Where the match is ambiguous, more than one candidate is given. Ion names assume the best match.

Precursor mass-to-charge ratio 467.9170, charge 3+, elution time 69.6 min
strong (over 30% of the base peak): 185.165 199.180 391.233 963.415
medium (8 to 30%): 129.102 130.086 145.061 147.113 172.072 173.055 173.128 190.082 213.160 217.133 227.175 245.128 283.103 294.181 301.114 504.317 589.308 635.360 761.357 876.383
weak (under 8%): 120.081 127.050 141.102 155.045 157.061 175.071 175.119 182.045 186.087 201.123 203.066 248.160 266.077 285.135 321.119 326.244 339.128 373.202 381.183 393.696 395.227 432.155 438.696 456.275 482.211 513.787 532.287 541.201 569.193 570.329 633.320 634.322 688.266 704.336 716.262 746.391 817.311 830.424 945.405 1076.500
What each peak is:
* 147.113 = y1
* 248.160 = y2
* 395.227 = y3
* 532.287 = y4
* 589.308 = y5
* 704.336 = y6
* 761.357 = y7
* 381.183 = y7^2
* 876.383 = y8
* 438.696 = y8^2
* 963.415 = y9
* 482.211 = y9^2
* 1076.500 = y10
* 213.160 = b2
* 326.244 = b3
* 129.102 = y1-H2O
* 130.086 = y1-NH3
* 945.405 = y9-H2O
* 185.165 = a2
* 120.081 = imm. F
Suggested sequence: VLLLSDGN[Deamidated]GHFTK
Probability correct: 0.99
PTMs: deamidation on N8 | Monoisotopic mass: 1400.7300 Da | Error: -0.6 ppm | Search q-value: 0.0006 | From protein: peptidylprolyl isomerase (AXG93_1406s1220, A0A176W0D8) | Position in protein: 245-257 | Species: Marchantia polymorpha | Measured neutral mass: 1400.729 Da

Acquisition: Organism of origin: Marchantia polymorpha. Proteolysis was carried out with trypsin. The fragmentation method was HCD, and the measurements were made on Orbitrap Exploris 480.